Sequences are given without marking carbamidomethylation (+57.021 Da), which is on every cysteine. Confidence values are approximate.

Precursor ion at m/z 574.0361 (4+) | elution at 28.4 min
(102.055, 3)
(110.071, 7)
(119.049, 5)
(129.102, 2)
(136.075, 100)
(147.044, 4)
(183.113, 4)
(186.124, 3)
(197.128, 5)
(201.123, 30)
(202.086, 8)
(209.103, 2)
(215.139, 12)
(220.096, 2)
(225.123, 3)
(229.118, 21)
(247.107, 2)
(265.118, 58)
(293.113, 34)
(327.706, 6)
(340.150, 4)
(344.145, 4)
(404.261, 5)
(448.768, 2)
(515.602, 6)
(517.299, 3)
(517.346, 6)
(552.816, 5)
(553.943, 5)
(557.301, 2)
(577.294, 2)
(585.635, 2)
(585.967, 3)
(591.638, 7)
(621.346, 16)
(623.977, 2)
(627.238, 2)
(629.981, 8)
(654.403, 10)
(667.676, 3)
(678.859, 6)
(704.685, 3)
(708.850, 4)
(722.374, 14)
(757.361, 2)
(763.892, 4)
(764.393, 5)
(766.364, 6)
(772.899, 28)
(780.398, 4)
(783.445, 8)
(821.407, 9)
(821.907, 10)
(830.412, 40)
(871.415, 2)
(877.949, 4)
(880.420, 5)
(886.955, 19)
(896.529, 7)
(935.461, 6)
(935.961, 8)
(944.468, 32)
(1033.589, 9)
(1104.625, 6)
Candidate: YEIDLDTSDHAHLEHITRK [confident, 99%]
Modifications: none | Error: +0.8 ppm | Share of listed intensity explained: 89% | Protein match: ATP-dependent 6-phosphofructokinase, muscle type (PFKM, P08237) | Location: 755-773 | Protein's organism: Homo sapiens | Stretches of unproven order: Y1-E2, T17-K19
Ion assignments:
m/z 404.261: y3+
m/z 517.346: y4+
m/z 654.403: y5+
m/z 327.706: y5++
m/z 783.445: y6+
m/z 896.529: y7+
m/z 448.768: y7++
m/z 1033.589: y8+
m/z 517.299: y8++
m/z 1104.625: y9+
m/z 552.816: y9++
m/z 621.346: y10++
m/z 678.859: y11++
m/z 722.374: y12++
m/z 772.899: y13++
m/z 515.602: y13+++
m/z 830.412: y14++
m/z 553.943: y14+++
m/z 886.955: y15++
m/z 591.638: y15+++
m/z 944.468: y16++
m/z 629.981: y16+++
m/z 667.676: y17+++
m/z 293.113: b2+
m/z 129.102: y1-H2O+
m/z 763.892: y13-H2O++
m/z 764.393: y13-NH3++
m/z 821.407: y14-H2O++
m/z 821.907: y14-NH3++
m/z 877.949: y15-H2O++
m/z 935.461: y16-H2O++
m/z 935.961: y16-NH3++
m/z 265.118: a2+
m/z 197.128: int IT-H2O
m/z 201.123: int ID-CO
m/z 209.103: int HA
m/z 215.139: int IT
m/z 229.118: int ID
m/z 344.145: int DLD
m/z 102.055: Imm-E
m/z 110.071: Imm-H
m/z 136.075: Imm-Y

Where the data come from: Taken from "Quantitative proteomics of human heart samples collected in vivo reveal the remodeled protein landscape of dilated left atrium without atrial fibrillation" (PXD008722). Taxon: Homo sapiens. The sample: material: right atrium biopsy; clinical group: mitral valve regurgitation; fraction: 7. Protease for the digest: trypsin. Instrument: Q Exactive; fragmentation: HCD.